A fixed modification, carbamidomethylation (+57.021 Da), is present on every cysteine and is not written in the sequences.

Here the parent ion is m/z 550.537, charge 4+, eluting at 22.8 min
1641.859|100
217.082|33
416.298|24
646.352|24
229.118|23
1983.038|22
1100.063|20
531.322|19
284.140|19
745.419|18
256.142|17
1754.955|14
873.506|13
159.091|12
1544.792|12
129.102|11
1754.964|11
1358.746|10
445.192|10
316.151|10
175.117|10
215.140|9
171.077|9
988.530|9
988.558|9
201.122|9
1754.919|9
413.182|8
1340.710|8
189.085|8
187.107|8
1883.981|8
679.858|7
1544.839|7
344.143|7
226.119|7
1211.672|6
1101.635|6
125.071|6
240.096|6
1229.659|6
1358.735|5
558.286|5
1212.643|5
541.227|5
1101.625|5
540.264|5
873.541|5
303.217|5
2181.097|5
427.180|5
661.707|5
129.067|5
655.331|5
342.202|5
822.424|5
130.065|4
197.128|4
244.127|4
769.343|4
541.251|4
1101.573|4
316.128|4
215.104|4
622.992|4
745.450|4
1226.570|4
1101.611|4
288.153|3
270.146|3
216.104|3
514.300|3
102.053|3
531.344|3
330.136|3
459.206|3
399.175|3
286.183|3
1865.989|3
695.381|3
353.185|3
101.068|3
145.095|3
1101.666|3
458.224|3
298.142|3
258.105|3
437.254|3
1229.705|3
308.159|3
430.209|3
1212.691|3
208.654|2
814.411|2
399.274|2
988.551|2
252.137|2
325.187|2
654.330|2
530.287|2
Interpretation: TDVELPWEQLDKVDDLKR
Probability: 99%
Mods: none
Chemical formula: C97H155N25O33
Theoretical neutral mass: 2198.1219 Da
Explained intensity: 71%
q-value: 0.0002
Order taken from the database: T1-D2
Fragment matches: 1641.86 y13, 217.08 b2, 416.30 y3, 646.35 y5, 229.12 int(VE), 1983.04 y16, 1100.06 precursor^2+, 531.32 y4, 284.14 int(PW), 745.42 y6, 256.14 int(PW-CO), 1754.96 y14, 873.51 y7, 159.09 immonium W, 1544.79 y12, 445.19 b4, 316.15 b3, 175.12 y1, 201.12 int(VE-CO), 413.18 int(PWE), 1340.71 y11-H2O, 189.09 a2, 187.11 int(DV-CO), 1883.98 y15, 679.86 y11^2+, 344.14 int(DVE), 1211.67 y10-H2O, 1358.74 y11, 558.29 b5, 1212.64 y10-NH3, 1101.63 y9, 540.26 b5-H2O, 303.22 y2, 427.18 b4-H2O, 655.33 b6, 342.20 int(VEL), 244.13 int(DK), 316.13 int(WE), 215.10 int(DV), 288.15 a3, 514.30 y4-NH3, 102.05 immonium E, 286.18 y2-NH3, 1865.99 y15-H2O, 458.22 int(DKVD), 298.14 b3-H2O, 437.25 y7^2+, 1229.71 y10, 208.65 y3^2+, 399.27 y3-NH3, 988.55 y8

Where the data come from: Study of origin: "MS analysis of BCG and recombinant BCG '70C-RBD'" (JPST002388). Sample details: organism: Mycobacterium bovis BCG; medium: Sauton medium; extract: SDS-PAGE gel band, in-gel trypsin digest. Digestion enzyme: trypsin. The instrument in this experiment was TripleTOF 5600.